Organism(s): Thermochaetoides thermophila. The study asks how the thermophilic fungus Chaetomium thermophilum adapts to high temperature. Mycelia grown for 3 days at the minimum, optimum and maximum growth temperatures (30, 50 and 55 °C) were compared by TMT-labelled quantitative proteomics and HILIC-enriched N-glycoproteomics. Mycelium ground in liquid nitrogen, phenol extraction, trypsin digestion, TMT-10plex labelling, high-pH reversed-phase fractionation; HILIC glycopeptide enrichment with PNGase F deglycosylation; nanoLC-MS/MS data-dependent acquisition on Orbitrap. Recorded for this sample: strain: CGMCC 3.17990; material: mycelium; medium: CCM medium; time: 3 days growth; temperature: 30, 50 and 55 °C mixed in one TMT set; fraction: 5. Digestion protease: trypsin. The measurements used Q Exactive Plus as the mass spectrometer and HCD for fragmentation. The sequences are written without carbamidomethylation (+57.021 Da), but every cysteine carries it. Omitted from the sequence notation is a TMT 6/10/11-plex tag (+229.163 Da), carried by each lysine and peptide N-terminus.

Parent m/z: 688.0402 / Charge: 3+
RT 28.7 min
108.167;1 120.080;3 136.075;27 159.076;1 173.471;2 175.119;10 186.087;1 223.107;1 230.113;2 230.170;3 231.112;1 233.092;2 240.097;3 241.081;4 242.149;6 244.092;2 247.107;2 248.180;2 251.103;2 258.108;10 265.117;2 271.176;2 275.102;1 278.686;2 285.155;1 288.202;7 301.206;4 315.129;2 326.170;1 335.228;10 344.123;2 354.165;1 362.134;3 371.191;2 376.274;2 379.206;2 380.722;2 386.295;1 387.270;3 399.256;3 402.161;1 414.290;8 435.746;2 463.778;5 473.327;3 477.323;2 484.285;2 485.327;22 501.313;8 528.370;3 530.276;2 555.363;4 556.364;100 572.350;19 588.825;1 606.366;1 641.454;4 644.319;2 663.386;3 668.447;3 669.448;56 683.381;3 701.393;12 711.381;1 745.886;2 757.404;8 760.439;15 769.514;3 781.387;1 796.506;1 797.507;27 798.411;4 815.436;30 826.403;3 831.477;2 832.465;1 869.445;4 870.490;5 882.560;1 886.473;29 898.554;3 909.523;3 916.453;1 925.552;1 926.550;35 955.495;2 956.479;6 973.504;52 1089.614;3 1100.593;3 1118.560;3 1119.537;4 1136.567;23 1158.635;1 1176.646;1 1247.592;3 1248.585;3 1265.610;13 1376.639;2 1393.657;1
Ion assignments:
y1 +R 175.12
y2 +L 288.20
y3 +V 387.27
y4 +N 501.31
y5 +A 572.35
y6 +E 701.39
y7 +N 815.44
y8 +A 886.47
y9 +S 973.50
y10 +Y 1136.57
y11 +E 1265.61
y12 +Q 1393.66
b1 +A 301.21
b2 +I 414.29
b3 +A 485.33
b4 +A 556.36
b5 +L 669.45
b6 +Q 797.51
b7 +E 926.55
b8 +Y 1089.61
b9 +S 1176.65
y2-NH3 271.18
y4-NH3 484.29
y6-H2O 683.38
y7-NH3 798.41
y8-NH3 869.45
y9-H2O 955.50
y9-NH3 956.48
y10-H2O 1118.56
y10-NH3 1119.54
y11-H2O 1247.59
y11-NH3 1248.59
y12-NH3 1376.64
b7-NH3 909.52
b9-H2O 1158.64
a2 386.30
a4 528.37
a5 641.45
a6 769.51
a7 898.55
internal SA 159.08
internal AN 186.09
internal YS-CO 223.11
internal QE-CO 230.11
internal YS-H2O 233.09
internal QE-H2O 240.10
internal LQ 242.15
internal NE 244.09
internal YS 251.10
internal QE 258.11
internal ANV 285.16
internal ANE 315.13
internal LQE 371.19
internal SANE 402.16
imm(Y) 136.08
intact tag 230.17
Peptide call: AIAALQEYSANEANVLR
Chance of being right: 99%
Mods: only the fixed ones | Calculated monoisotopic mass: 2061.1058 Da | Precursor error: -3.4 ppm | Backbone bonds with an ion: 16 of 16 | Protein match: Calcium-transporting ATPase (CTHT_0054200, G0SBN4) | Location: 114-130 | Species: Chaetomium thermophilum | Neutral mass: 2061.099 Da